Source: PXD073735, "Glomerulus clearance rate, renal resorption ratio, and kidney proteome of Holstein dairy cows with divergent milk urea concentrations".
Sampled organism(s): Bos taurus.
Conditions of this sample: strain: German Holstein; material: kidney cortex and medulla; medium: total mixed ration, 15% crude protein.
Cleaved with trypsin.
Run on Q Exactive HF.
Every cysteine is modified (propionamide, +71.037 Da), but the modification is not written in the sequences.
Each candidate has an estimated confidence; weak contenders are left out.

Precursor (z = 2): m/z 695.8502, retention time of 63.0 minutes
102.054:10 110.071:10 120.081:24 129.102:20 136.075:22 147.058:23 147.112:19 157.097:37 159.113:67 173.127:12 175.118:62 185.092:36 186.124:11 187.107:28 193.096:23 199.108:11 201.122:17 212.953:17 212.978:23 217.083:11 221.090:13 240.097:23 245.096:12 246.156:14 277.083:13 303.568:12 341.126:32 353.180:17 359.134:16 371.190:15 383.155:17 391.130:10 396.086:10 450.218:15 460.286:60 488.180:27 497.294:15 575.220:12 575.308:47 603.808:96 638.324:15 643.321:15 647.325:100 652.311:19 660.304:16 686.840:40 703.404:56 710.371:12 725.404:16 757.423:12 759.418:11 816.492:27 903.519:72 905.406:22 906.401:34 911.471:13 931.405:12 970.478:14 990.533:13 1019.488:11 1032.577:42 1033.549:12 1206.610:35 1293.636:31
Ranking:
1) PSCESLKDTIAR: 99%
PTMs: only the fixed ones | Elemental formula: C57H99N17O21S | Calculated mass: 1389.6922 Da | Share of listed intensity explained: 58% | Source protein: Phosphoglycerate mutase 1 (PGAM1, Q3SZ62) | Protein's organism: Bos taurus | Measured neutral mass: 1389.686 Da | Cleavage: one end was not made by the enzyme
Fragment ions: 175.118 [y1], 246.156 [y2], 460.286 [y4], 575.308 [y5], 703.404 [y6], 816.492 [y7], 903.519 [y8], 1032.577 [y9], 1206.610 [y10], 603.808 [y10^2], 1293.636 [y11], 647.325 [y11^2], 185.092 [b2], 359.134 [b3], 488.180 [b4], 575.220 [b5], 931.405 [b8], 638.324 [y11-18^2], 341.126 [b3-18], 157.097 [a2], 686.840 [precursor-18^2], 173.127 [internal SL-28], 201.122 [internal SL], 217.083 [internal ES], 391.130 [internal SCE], 102.054 [E immonium]